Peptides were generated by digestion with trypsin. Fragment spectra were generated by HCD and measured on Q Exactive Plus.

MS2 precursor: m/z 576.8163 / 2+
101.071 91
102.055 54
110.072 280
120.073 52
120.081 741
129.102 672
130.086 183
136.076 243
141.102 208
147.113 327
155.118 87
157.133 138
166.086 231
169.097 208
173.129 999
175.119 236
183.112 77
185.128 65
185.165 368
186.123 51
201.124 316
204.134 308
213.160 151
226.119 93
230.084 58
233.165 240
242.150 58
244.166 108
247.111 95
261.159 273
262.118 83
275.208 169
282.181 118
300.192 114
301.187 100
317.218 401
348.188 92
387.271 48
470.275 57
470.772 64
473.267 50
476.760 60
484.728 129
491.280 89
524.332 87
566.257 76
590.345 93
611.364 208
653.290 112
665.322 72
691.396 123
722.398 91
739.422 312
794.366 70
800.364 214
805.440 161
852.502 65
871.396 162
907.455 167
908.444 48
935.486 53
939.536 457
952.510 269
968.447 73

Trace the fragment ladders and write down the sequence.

Precursor (2+) at m/z 576.8163: neutral mass 1151.618 Da.

The y series is read from the C-terminus and starts from water plus a proton (19.018):
y1 147.113: +128.095 = K
y2 275.208: +128.095 = K
y4 491.280: +216.072 = possibly D + T, or E + S
y5 590.345: +99.065 = V
y6 691.396: +101.051 = T
y7 805.440: +114.044 = N
y8 952.510: +147.070 = F
Difference between MH+ and the last y ion: 200.12 = possibly L/I + S, or T + V

b-ion ladder, read starting at the N-terminus, from a single proton (1.007):
b2 201.124: +200.117 = possibly L/I + S, or T + V
b3 348.188: +147.064 = F

Result: <200.117>FNTV<216.072>KK, incomplete where a mass is shown.

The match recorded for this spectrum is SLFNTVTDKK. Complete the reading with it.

Gap 200.117 -> SL (200.116)
Gap 216.072 -> TD (216.075)
Peptide mass: 1151.619 Da (calculated).

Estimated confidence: confident, 99%
Marked peaks:
mz,ion
147.113,y1 +K
275.208,y2 +K
491.280,y4 +TD
590.345,y5 +V
691.396,y6 +T
805.440,y7 +N
952.510,y8 +F
476.760,y8^2
201.124,b2 +SL
348.188,b3 +F
129.102,y1-18
130.086,y1-17
473.267,y4-18
935.486,y8-17
183.112,b2-18
173.129,a2
120.081,imm. F